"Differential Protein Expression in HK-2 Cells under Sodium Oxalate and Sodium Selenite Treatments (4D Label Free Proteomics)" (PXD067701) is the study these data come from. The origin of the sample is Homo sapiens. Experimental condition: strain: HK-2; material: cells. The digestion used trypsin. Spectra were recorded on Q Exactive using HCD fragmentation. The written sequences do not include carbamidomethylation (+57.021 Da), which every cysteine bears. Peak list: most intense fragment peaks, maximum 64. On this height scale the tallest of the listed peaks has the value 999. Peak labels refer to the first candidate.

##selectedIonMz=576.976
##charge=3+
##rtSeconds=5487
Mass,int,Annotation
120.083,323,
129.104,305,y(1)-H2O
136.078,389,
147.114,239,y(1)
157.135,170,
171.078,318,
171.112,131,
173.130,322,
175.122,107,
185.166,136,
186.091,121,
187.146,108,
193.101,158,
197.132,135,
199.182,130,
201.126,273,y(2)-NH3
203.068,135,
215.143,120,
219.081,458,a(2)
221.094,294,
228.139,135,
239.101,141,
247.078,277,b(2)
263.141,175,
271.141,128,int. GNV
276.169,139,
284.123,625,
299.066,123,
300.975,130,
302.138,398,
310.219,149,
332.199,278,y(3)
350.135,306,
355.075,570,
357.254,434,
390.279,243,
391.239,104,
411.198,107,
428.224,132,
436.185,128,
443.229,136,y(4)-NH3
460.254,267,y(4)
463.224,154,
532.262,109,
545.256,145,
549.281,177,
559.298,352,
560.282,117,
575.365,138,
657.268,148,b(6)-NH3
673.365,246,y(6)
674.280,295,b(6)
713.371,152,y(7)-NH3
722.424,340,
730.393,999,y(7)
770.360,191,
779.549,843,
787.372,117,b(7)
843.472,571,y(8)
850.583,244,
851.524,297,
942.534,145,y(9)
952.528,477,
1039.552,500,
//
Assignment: DMLNAEIVLGNVQNAK - 99%
Formula: C73H125N21O25S
Theoretical neutral mass: 1727.8876 Da
Intensity explained: 31%
Backbone bonds with an ion: 9 of 15
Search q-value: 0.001
Source protein: U5 small nuclear ribonucleoprotein 200 kDa helicase (SNRNP200, O75643)
Protein positions: 899-914
Taxon: Homo sapiens
Neutral mass: 1727.906 Da
Peptide ends: one end was not made by the enzyme
Order not fixed by the main ion series: D1-M2, L3-E6, N11-V12, N14-A15